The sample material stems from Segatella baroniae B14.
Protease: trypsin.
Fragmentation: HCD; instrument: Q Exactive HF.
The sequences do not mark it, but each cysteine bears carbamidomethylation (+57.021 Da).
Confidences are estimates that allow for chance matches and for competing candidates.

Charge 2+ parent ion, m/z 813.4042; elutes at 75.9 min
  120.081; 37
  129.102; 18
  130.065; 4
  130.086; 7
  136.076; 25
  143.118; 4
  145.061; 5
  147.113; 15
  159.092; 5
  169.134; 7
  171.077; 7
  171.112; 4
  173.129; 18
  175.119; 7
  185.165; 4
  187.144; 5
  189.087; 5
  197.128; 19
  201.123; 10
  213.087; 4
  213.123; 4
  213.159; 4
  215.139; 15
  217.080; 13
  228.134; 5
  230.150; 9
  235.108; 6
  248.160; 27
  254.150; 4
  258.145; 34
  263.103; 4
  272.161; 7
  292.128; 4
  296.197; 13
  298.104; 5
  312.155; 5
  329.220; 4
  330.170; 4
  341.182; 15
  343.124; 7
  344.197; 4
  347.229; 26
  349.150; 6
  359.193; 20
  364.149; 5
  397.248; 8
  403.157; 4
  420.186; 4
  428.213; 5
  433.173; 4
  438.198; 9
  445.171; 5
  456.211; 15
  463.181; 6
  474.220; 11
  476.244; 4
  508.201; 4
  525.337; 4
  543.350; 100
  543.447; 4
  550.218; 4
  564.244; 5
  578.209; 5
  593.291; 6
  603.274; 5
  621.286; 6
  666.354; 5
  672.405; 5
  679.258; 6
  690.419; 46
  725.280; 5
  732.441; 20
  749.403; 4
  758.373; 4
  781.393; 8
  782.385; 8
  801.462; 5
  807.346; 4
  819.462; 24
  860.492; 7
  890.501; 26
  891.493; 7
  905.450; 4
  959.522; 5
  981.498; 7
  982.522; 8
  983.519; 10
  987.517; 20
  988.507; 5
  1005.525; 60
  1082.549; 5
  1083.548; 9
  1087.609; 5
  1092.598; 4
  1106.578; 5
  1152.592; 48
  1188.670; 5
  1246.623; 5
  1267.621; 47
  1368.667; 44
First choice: SGITDFS[Formyl]AEFPVVTK
Confidence in the match: fairly confident, 90%
Chemical formula: C74H112N16O25; Theoretical neutral mass: 1624.7985 Da; Error: -2.8 ppm; Intensity explained: 73%; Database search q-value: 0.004; Species: Segatella baroniae; Order taken from the database: S1-G2, P11-V12
Fragment annotation:
147.113  y1
248.160  y2
347.229  y3
543.350  y5
690.419  y6
819.462  y7
890.501  y8
1005.525  y9
1152.592  y10
1267.621  y11
1368.667  y12
145.061  b2
258.145  b3
359.193  b4
474.220  b5
621.286  b6
807.346  b8
129.102  y1-H2O
130.086  y1-NH3
329.220  y3-H2O
525.337  y5-H2O
672.405  y6-H2O
987.517  y9-H2O
988.507  y9-NH3
341.182  b4-H2O
456.211  b5-H2O
603.274  b6-H2O
230.150  a3
593.291  a6
143.118  int(GI-CO)
169.134  int(PV-CO)
171.112  int(GI)
173.129  int(VT-CO)
187.144  int(IT-CO)
189.087  int(TD-CO)
197.128  int(PV)
201.123  int(VT)
215.139  int(IT)
217.080  int(TD)
235.108  int(DF-CO)
254.150  int(GIT-H2O)
263.103  int(DF)
272.161  int(GIT)
296.197  int(PVV)
344.197  int(FPV)
364.149  int(TDF)
463.181  int(FS[Formyl]AE)
120.081  imm. F